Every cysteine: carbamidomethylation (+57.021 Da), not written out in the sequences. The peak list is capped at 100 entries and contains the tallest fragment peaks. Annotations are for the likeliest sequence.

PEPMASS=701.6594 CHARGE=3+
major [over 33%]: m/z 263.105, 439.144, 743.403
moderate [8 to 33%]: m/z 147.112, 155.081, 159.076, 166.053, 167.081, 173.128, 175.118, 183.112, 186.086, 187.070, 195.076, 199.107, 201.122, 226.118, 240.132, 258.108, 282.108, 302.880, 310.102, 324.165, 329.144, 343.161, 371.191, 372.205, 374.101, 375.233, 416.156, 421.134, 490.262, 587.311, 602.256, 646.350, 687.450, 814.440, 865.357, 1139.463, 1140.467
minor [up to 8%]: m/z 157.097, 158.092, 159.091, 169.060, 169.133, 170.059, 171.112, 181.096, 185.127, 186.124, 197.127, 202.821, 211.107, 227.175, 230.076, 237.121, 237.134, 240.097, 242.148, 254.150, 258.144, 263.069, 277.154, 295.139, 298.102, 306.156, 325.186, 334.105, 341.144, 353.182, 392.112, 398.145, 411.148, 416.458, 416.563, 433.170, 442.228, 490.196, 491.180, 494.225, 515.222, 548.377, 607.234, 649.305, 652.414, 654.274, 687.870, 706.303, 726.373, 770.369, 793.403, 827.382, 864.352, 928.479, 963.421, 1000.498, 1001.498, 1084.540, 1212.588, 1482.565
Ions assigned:
175.118,y1
375.233,y3
490.262,y4
646.350,y6
743.403,y7
372.205,y7 2+
814.440,y8
1000.498,y10
186.086,b2
827.382,b9
237.121,y4-NH3 2+
726.373,y7-NH3
1212.588,y12-CH4SO
169.060,b2-NH3
324.165,b4-H2O
158.092,a2
226.118,int(APG)
230.076,int(GGD)
240.132,int(AAP)
254.150,int(PGV)
258.108,int(DAA)
325.186,int(APGV)
329.144,int(VGGD)
334.105,int(M[Oxidation]DA)
374.101,int(EM[Oxidation]D-H2O)
392.112,int(EM[Oxidation]D)
491.180,int(N[Deamidated]VEM[Oxidation])
1001.498,y10 M+1
What it could be:
  GQVGGDVN[Deamidated]VEM[Oxidation]DAAPGVDLSR, more likely than not, 65%
  GQ[Deamidated]VGGDVNVEM[Oxidation]DAAPGVDLSR, less likely, 15%

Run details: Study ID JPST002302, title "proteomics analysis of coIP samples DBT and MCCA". Biological source: Mus musculus. Recorded for this sample: genotype: wild type; treatment: anti-MCCA antibody pull-down. Protease: trypsin. Fragmentation by HCD; spectra measured on Q Exactive.